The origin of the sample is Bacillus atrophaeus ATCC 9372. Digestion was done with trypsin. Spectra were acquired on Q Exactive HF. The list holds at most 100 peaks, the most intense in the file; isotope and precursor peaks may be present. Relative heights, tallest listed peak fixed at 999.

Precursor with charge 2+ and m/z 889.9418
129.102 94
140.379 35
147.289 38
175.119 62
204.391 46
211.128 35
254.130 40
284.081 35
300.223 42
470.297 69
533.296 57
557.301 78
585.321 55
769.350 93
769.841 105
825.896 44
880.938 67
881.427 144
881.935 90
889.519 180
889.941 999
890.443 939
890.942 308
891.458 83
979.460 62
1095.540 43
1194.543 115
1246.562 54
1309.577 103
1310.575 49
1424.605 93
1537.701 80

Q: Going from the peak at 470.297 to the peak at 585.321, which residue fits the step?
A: Spacing 115.024 -> aspartate (D), residue mass 115.027.

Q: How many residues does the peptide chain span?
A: Number of residues: 15.

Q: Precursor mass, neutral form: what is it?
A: A neutral mass of 1777.869 Da follows from (m/z − 1.00728) × 2.

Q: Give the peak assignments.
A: 175.119 -> y1 +R, 533.296 -> y4 +ETK, 979.460 -> y8, 1194.543 -> y10 +SQ, 1309.577 -> y11 +D, 1424.605 -> y12 +D, 1537.701 -> y13 +L, 769.350 -> y13^2, 825.896 -> y14^2 +L, 470.297 -> b4, 585.321 -> b5 +D, 1246.562 -> b11, 880.938 -> precursor-18^2, 881.427 -> precursor-17^2, 889.941 -> precursor^2, 881.935 -> precursor-17^2 M+1, 890.443 -> precursor^2 M+1, 890.942 -> precursor^2 M+2, 1310.575 -> y11 M+1

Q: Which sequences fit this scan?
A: KLLDDSQTETDETKR
Confidence: 0.99

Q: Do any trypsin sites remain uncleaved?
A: 2 missed: after K1 and K14.

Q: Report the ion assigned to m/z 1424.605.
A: The annotation at m/z 1424.605 is y12, which stands for the last 12 residues (DDSQTETDETKR), charge 1+.